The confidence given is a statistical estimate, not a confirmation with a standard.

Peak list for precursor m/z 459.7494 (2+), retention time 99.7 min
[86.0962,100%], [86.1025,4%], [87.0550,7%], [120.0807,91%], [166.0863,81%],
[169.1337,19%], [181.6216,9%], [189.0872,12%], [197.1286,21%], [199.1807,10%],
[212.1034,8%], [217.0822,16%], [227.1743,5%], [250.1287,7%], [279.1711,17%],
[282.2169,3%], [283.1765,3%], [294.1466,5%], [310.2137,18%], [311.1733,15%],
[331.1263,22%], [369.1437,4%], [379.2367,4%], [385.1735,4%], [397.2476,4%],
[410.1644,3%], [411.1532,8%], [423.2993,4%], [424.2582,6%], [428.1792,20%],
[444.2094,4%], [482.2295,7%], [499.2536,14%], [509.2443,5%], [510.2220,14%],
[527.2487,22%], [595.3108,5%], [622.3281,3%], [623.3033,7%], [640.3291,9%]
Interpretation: SENPVILF, probability 0.99
Modifications: none
Precursor mass error: -1.7 ppm
Matched intensity: 90%
Measured neutral mass: 917.484 Da
Termini: one end was not made by the enzyme
Order not fixed by the main ion series: S1-E2
Annotated peaks:
m/z 86.0962: L/I immonium
m/z 87.0550: N immonium
m/z 120.0807: F immonium
m/z 166.0863: y1
m/z 169.1337: PV-CO internal
m/z 189.0872: a2
m/z 197.1286: PV internal
m/z 199.1807: IL-CO internal
m/z 212.1034: NP internal
m/z 217.0822: b2
m/z 227.1743: IL internal
m/z 279.1711: y2
m/z 310.2137: PVI internal
m/z 311.1733: NPV internal
m/z 331.1263: b3
m/z 410.1644: b4-H2O
m/z 411.1532: b4-NH3
m/z 423.2993: PVIL internal
m/z 424.2582: NPVI internal
m/z 428.1792: b4
m/z 499.2536: a5
m/z 509.2443: b5-H2O
m/z 510.2220: b5-NH3
m/z 527.2487: b5
m/z 622.3281: b6-H2O
m/z 623.3033: b6-NH3
m/z 640.3291: b6

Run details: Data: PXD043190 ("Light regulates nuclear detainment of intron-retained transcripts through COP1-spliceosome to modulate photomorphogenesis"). The specimen is from Arabidopsis thaliana. Sample conditions: genotype: DCS2 overexpression (YFP tag); treatment: immunoprecipitation bait DCS2 (YFP tag). The protease here was trypsin. The instrument in this experiment was Orbitrap Fusion; ions were fragmented by HCD.